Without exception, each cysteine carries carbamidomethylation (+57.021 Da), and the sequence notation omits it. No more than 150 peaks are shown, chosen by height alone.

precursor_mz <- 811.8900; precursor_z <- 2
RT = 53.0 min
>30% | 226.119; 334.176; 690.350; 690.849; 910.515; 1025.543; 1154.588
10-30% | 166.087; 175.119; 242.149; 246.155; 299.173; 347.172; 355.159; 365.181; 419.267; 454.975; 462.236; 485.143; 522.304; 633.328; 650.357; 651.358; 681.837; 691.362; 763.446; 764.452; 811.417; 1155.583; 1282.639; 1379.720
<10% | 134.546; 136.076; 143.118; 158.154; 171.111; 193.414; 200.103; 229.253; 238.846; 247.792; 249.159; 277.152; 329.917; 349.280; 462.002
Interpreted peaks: y1 +R 175.119, y2 +A 246.155, y4 +YI 522.304, y5 +Q 650.357, y6 +I 763.446, y7 +F 910.515, y8 +D 1025.543, y9 +E 1154.588, y10 +Q 1282.639, y11(2+) +P 690.350, y5-NH3 633.328, y11-NH3(2+) 681.837, internal-PQ 226.119, internal-IQ 242.149, internal-YI-CO 249.159, internal-YI 277.152, internal-PQE 355.159, Imm-Y 136.076, y5 iso1 651.358, y11(2+) iso1 690.849, y6 iso1 764.452, y9 iso1 1155.583
First choice: GDAPQEDFIQYIAR
P(correct): 99%
Modifications: none
Calculated mass: 1621.7736 Da
Precursor mass error: -5.0 ppm
Cleavages seen: 10 of 13
Source protein: Voltage-dependent calcium channel beta subunit-associated regulatory protein (CBARP, Q8N350)
Protein positions: 349-362
Species: Homo sapiens
Observed mass: 1621.765 Da
Residues the ladder does not order: G1-A3, Y11-I12

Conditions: The sample was taken from Homo sapiens. For these spectra the fragmentation method was HCD.